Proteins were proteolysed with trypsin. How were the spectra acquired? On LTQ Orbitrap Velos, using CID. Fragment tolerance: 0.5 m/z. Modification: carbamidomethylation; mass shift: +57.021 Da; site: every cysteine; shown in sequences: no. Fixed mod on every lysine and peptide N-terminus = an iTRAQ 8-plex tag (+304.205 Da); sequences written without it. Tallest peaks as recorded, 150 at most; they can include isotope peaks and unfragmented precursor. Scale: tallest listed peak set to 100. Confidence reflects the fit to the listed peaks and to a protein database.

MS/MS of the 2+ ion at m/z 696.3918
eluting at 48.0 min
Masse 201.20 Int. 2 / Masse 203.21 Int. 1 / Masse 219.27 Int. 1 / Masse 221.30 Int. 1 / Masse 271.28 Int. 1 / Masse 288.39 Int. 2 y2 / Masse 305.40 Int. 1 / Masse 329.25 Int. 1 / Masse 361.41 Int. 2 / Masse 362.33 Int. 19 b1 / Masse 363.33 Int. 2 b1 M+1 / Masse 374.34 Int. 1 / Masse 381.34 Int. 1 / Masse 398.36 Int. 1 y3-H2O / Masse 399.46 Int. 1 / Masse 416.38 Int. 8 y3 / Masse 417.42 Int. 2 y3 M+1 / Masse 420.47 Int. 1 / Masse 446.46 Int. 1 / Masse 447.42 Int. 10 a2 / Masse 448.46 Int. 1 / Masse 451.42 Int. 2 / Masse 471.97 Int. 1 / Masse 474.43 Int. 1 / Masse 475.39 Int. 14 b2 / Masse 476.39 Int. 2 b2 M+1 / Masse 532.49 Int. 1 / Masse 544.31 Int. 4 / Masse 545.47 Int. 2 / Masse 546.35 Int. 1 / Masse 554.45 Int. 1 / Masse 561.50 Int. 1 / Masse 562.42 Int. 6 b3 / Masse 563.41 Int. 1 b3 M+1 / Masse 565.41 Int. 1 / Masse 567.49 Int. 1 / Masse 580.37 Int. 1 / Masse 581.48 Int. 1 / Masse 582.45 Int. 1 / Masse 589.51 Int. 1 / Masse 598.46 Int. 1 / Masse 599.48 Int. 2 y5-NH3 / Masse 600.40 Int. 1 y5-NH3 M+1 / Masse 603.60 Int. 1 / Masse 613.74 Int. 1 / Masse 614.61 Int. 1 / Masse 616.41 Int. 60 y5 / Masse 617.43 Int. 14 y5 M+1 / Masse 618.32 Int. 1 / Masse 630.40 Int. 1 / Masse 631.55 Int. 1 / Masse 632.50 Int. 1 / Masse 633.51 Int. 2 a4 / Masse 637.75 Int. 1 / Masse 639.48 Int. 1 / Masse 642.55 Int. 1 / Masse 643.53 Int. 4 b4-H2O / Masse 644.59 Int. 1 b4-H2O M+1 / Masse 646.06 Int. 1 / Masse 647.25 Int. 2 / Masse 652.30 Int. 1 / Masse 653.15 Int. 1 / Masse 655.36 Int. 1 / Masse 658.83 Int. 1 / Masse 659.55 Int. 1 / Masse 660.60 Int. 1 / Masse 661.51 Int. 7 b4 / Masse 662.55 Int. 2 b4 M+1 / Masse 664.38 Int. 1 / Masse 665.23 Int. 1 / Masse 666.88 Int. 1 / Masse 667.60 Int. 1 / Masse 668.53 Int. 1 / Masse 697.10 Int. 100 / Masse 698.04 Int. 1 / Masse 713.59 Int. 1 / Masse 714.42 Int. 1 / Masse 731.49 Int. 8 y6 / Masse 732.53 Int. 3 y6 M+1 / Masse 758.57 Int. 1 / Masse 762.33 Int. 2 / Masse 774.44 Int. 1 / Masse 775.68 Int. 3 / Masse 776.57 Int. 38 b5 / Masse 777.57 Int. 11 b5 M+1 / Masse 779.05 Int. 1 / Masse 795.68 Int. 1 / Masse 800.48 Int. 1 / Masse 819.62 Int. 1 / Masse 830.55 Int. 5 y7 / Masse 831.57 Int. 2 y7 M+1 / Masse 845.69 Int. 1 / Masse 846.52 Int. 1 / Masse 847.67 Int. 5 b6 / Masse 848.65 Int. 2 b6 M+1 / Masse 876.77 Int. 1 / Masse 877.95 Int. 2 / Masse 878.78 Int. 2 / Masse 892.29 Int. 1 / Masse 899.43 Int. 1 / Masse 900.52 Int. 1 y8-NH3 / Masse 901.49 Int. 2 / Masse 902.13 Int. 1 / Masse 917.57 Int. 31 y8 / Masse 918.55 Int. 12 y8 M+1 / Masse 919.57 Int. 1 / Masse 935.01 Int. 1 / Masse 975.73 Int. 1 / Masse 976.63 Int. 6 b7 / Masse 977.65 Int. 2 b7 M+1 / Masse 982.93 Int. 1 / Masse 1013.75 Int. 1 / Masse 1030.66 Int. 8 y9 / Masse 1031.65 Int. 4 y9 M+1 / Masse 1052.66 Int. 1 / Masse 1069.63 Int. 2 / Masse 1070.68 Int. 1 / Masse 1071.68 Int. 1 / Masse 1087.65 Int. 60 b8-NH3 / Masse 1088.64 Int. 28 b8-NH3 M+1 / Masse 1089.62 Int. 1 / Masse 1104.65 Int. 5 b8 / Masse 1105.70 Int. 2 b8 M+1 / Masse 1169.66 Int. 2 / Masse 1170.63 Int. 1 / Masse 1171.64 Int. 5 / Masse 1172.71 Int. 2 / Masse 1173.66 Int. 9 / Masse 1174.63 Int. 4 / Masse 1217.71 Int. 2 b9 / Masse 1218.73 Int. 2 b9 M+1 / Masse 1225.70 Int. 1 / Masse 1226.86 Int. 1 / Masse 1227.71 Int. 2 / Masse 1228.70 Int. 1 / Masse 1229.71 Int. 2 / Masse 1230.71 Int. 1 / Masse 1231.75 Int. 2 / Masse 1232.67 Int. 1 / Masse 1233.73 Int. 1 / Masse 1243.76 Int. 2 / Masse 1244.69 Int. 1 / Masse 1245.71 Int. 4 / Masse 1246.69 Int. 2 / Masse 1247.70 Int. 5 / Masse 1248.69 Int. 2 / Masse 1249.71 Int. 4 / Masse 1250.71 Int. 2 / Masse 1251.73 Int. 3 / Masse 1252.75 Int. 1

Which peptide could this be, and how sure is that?
GISVDAEQIR [0.99]

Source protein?
HEAT repeat-containing protein 1 (Heatr1, M0R3U0, Rattus norvegicus), residues 1153 to 1162.